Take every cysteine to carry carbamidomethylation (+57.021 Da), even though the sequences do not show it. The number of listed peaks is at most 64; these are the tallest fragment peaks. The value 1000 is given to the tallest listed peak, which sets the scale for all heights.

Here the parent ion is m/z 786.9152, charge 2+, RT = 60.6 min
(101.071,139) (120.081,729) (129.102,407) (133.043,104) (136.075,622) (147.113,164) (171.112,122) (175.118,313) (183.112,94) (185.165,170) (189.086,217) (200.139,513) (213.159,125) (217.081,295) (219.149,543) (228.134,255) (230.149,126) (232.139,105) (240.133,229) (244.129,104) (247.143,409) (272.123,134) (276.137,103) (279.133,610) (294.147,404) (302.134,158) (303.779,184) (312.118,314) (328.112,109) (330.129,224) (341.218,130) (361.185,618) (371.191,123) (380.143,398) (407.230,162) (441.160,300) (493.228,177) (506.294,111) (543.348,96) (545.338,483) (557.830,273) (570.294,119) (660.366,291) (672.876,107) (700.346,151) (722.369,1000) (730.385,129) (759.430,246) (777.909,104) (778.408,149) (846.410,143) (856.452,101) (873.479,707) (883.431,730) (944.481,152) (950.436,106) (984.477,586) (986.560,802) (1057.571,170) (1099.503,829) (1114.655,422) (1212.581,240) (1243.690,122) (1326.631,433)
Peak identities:
  175.118 y1
  232.139 y2
  545.338 y5
  660.366 y6
  759.430 y7
  873.479 y8
  986.560 y9
  1114.655 y10
  557.830 y10²⁺
  1243.690 y11
  672.876 y12²⁺
  730.385 y13²⁺
  330.129 b3
  700.346 b6
  856.452 y8-NH3
  312.118 b3-H2O
  441.160 b4-H2O
  302.134 a3
  777.909 precursor-H2O²⁺
  778.408 precursor-H2O²⁺ iso1
Proposed peptides: {"[Acetyl]-ADTEKLNVDSIIGR": "confident"}
Formula: C66H113N19O25 | Calculated monoisotopic mass: 1571.8155 Da | Explained intensity: 29% | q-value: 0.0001 | Observed mass: 1571.816 Da

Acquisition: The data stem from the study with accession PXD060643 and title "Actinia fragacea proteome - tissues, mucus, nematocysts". Material from Actinia fragacea was analysed. Recorded for this sample: material: nematocysts; extract: SDT buffer protein extract, trypsin digest. Digestion enzyme: trypsin. Acquisition was done on Q Exactive HF.